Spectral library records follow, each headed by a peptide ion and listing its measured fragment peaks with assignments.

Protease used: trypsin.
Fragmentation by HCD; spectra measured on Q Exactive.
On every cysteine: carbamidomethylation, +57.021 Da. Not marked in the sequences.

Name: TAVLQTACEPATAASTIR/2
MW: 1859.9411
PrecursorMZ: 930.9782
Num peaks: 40
129.102 106
173.092 304 b2
175.119 213 y1
177.076 105
227.139 92
230.113 100 internal QT
232.140 643
242.150 137 internal LQ
272.160 672 b3
347.123 96
347.168 128
385.246 151 b4
476.286 120 y4
513.303 96 b5
543.298 127
547.320 92 y5
618.354 118 y6
646.378 210
691.886 340
719.402 95 y7
729.861 123
795.403 110 y15++
851.353 306
877.906 101
878.422 92
887.494 999 y9
913.432 112
921.426 102
921.957 169
1016.530 311 y10
1017.551 124
1085.573 104
1086.587 104
1176.568 780 y11
1247.603 587 y12
1314.683 92
1348.653 741 y13
1459.683 106 y14-NH3
1476.709 365 y14
1589.796 115 y15
P(correct): 99%